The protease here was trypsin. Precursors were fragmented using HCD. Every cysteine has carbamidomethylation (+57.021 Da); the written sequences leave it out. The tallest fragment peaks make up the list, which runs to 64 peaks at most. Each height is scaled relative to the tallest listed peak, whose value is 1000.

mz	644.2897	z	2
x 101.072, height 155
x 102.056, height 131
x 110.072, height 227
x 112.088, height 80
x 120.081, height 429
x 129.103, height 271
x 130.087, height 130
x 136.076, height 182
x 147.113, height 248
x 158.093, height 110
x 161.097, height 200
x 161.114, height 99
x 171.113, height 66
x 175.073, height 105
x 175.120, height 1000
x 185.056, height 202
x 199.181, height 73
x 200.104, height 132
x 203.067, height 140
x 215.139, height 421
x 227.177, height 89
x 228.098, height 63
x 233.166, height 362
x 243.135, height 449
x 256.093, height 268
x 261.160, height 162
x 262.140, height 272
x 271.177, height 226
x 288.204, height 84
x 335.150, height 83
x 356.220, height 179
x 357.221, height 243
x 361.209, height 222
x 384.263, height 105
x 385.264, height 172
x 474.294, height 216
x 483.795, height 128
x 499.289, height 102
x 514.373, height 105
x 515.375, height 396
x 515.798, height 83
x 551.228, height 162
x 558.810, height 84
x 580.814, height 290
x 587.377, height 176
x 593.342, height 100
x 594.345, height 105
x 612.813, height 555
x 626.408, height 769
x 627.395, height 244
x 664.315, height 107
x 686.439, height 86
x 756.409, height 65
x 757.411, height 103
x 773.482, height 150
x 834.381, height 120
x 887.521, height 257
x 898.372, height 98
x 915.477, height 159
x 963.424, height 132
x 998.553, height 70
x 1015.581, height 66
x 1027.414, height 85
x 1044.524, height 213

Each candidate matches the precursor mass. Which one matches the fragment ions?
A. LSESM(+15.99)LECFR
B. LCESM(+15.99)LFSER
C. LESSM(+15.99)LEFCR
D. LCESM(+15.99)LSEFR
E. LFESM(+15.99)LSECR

Final answer: E, LFESM(+15.99)LSECR. b and y ions matched: 1 for A, 1 for B, 3 for C, 1 for D and 7 for E.

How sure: firm
Assignments:
ion	m/z
y1	175.120
y2	335.150
y4	551.228
y5	664.315
y7	898.372
y8	1027.414
b2	261.160
y1-NH3	158.093
y7-CH4SO	834.381
y8-CH4SO	963.424
a2	233.166
imm. E	102.056
imm. R-NH3	112.088
imm. F	120.081
Looks chimeric with: DSAQNSVIIVDK (2+), giving y1 147.113, b2 203.067, y2 262.140, y3 361.209, y4 474.294, y5 587.377, y7 773.482, y8 887.521, y9 1015.581